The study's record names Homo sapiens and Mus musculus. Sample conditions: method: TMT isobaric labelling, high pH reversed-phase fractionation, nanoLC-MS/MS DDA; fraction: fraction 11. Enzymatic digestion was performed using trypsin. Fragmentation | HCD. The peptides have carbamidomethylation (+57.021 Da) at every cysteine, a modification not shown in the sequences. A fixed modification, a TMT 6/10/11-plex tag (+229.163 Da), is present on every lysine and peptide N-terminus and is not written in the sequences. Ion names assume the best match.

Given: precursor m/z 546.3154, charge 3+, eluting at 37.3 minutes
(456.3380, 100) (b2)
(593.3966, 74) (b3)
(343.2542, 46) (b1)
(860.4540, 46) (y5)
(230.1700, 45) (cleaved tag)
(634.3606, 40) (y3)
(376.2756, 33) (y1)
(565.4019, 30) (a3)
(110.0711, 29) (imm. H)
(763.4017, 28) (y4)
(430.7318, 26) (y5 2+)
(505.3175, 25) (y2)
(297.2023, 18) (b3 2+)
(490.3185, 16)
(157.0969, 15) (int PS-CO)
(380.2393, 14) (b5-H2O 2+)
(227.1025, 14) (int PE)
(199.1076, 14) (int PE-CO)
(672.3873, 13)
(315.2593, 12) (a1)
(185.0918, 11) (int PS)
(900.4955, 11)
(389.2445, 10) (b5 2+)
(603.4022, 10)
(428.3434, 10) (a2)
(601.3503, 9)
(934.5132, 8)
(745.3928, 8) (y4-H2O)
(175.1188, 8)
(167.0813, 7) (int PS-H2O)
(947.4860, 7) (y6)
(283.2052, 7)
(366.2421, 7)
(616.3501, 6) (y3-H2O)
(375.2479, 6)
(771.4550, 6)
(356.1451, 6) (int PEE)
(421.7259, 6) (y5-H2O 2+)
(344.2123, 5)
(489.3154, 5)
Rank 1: LLHPSPEEEK
ID confidence: secure, 99%
Molecular formula: C68[13C]8H123N15[15N]2O22
Monoisotopic mass: 1635.9238 Da
Explained intensity: 86%
Specificity: one end was not made by the enzyme